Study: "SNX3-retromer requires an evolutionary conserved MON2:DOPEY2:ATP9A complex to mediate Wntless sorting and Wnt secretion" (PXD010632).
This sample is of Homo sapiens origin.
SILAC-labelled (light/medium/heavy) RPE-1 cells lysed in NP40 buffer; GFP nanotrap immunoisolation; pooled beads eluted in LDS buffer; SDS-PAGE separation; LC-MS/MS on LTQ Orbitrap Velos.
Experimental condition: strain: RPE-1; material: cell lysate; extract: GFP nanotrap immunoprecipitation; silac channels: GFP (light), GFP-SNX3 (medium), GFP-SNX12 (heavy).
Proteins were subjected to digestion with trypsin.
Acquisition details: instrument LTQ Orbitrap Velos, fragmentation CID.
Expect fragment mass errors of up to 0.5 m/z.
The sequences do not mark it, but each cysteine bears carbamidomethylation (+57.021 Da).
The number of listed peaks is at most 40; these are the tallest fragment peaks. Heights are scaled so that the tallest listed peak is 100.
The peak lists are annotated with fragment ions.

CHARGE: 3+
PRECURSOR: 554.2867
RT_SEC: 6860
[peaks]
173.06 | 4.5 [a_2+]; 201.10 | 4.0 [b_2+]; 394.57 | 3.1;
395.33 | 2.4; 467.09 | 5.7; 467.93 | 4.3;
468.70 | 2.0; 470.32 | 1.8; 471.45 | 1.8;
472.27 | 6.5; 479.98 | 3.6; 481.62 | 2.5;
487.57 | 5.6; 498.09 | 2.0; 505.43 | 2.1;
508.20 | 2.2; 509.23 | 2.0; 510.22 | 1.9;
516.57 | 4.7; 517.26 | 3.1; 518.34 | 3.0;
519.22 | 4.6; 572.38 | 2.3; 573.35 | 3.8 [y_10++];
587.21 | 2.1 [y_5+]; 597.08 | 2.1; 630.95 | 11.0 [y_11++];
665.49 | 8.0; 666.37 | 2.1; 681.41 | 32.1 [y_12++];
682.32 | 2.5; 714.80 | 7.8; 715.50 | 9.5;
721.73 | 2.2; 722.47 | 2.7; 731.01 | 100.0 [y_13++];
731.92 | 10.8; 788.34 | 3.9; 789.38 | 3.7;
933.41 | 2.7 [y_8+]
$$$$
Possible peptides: {"SIVTDLVSQMDPHGR[Label:13C(6)]": 0.99}
Modified residues: a heavy SILAC label on R15
Molecular formula: C63[13C]6H115N21O24S
Theoretical neutral mass: 1659.8346 Da
Precursor mass error: +2.2 ppm
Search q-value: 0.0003
Measured neutral mass: 1659.838 Da
Order not fixed by the main ion series: S1-I2, L6-V7, S8-M10, D11-R15